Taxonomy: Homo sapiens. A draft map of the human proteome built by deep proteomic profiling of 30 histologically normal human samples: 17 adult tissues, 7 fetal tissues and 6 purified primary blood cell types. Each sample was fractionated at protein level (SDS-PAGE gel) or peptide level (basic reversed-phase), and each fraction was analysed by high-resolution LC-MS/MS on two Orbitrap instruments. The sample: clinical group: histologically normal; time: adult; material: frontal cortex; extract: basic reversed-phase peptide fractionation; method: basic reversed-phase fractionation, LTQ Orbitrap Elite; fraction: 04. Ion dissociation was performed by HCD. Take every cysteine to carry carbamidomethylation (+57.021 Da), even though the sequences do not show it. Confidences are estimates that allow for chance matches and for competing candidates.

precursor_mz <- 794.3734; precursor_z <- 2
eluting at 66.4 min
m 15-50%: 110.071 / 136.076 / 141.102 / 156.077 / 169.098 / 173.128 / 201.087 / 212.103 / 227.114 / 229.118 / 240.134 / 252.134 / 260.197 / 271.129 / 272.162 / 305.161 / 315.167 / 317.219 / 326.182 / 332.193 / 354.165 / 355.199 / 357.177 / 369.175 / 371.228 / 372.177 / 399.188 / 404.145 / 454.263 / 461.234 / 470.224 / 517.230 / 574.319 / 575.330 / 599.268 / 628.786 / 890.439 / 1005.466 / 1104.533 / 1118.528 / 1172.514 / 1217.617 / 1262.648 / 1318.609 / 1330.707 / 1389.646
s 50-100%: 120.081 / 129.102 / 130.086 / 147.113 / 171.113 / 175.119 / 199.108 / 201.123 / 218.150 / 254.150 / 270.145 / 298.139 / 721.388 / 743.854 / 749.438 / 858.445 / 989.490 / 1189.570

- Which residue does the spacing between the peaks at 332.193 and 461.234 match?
  The gap is 129.041, which matches glutamate (E), residue mass 129.043.

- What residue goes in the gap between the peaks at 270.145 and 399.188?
  A residue mass of 129.043, that of glutamate (E), matches the observed gap of 129.043.

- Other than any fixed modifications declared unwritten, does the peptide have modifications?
  None to report.

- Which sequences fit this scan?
  TPAEAEMHFLENAK 99%

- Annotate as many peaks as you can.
    147.113 y1
  218.150 y2
  332.193 y3
  461.234 y4
  574.319 y5
  721.388 y6
  858.445 y7
  989.490 y8
  1118.528 y9
  1189.570 y10
  1318.609 y11
  1389.646 y12
  743.854 y13++
  199.108 b2
  270.145 b3
  399.188 b4
  470.224 b5
  599.268 b6
  628.786 b11++
  129.102 y1-H2O
  130.086 y1-NH3
  201.123 y2-NH3
  315.167 y3-NH3
  252.134 b3-H2O
  171.113 a2
  141.102 int. PA-CO
  169.098 int. PA
  201.087 int. AE
  298.139 int. PAE
  357.177 int. LEN
  369.175 int. PAEA
  110.071 H immonium
  120.081 F immonium

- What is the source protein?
  Band 4.1-like protein 3 (EPB41L3, Q9Y2J2), residues 278 to 291.